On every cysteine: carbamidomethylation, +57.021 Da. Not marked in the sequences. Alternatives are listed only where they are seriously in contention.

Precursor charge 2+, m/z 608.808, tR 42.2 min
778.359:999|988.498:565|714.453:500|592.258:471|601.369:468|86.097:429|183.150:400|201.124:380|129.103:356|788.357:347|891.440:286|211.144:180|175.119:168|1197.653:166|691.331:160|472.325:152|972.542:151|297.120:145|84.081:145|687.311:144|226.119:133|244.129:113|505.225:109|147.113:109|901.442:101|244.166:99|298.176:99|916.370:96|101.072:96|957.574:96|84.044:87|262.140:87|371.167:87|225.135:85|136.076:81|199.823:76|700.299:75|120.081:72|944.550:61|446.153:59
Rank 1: DIPLSVSGGEDK (confidence 99%)
Chemical formula: C51H85N13O21 | Monoisotopic mass: 1215.5983 Da | Intensity explained: 59% | Cleavages seen: 8 of 11 | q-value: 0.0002
Peak assignments: 84.04 = immonium E-H2O | 84.08 = immonium K-NH3 | 86.10 = immonium L/I | 129.10 = y1-H2O | 147.11 = y1 | 183.15 = int(IP-CO) | 201.12 = a2 | 211.14 = int(IP) | 244.13 = y2-H2O | 262.14 = y2 | 298.18 = a3 | 505.23 = y5 | 592.26 = y6 | 691.33 = y7 | 778.36 = y8 | 891.44 = y9 | 988.50 = y10
Probably mixed in: EEDKIEALIR (2+), giving 175.12 = y1 | 472.33 = y4 | 601.37 = y5 | 714.45 = y6 | 957.57 = y8

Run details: The protein sample was treated with trypsin for digestion. Measured on Q Exactive.